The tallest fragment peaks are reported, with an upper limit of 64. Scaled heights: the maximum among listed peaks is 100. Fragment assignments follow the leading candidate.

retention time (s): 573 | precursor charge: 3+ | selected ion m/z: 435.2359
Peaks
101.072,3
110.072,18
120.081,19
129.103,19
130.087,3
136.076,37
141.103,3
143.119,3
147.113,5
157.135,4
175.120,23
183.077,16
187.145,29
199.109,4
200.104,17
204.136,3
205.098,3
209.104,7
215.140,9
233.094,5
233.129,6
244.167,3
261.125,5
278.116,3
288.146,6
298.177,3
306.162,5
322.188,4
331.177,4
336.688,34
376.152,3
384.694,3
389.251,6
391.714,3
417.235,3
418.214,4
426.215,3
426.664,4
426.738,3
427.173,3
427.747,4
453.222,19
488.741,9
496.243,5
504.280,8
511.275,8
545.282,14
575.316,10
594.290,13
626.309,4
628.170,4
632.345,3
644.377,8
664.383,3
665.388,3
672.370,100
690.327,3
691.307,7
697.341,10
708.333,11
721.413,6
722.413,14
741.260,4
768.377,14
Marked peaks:
ion	m/z
y1 +R	175.120
y4 +HQA	511.275
y5 +D	626.309
y6 +A	697.341
y7 +A	768.377
y7²⁺	384.694
y8²⁺ +H	453.222
y9²⁺ +A	488.741
y10²⁺ +L	545.282
b2 +TL	215.140
a2	187.145
int(LAH)	322.188
imm Q	101.072
imm H	110.072
Top candidate: TLLAHAADHQAR
Probability correct: 0.99
Also possible: none
Monoisotopic mass: 1302.6793 Da
Mass error: +5.0 ppm
Species: Nitratidesulfovibrio vulgaris
Stretches of unproven order: T1-L2, H9-A11

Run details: Species listed for the study: Nitratidesulfovibrio vulgaris str. Hildenborough and Methanococcus maripaludis S2. Conditions of this sample: material: whole cells; medium: CCMA medium, anaerobic, 37 °C; time: stationary phase. Peptides were produced with trypsin as the protease. Instrument = Orbitrap Exploris 480; fragmentation = HCD.